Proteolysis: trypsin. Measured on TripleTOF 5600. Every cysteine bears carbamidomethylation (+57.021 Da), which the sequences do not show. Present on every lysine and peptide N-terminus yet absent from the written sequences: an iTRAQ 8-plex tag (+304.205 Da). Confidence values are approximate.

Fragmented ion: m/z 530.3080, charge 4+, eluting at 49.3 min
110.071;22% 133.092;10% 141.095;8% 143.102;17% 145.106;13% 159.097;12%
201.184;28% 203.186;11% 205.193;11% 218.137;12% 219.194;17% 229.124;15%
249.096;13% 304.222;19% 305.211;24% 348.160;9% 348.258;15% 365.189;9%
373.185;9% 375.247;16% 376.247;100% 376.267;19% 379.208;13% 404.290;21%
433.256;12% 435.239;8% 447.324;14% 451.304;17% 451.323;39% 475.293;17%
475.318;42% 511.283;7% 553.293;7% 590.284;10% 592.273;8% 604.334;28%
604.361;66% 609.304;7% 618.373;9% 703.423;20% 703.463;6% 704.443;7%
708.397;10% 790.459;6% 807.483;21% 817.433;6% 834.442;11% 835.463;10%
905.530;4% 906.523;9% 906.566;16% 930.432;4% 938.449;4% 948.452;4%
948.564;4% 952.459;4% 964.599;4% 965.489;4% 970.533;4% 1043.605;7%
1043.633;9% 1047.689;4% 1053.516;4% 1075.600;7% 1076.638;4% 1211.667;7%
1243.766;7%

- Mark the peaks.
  {"y1 +K": 451.32, "y4 +ENL": 807.48, "y5 +V": 906.57, "y6 +H": 1043.61, "y9++ +MIQ": 708.40, "b1 +A": 376.25, "b2 +V": 475.32, "b3 +E": 604.36, "b4 +V": 703.42, "b7 +MIQ": 1075.60, "b12++": 834.44, "y4-NH3": 790.46, "a1": 348.26, "a2": 447.32, "internal-QHV": 365.19, "internal-MIQ": 373.19, "internal-IQH": 379.21, "imm(H)": 110.07, "tag ion": 305.21}

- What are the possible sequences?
  1. AVEVMIQHVENLK	0.99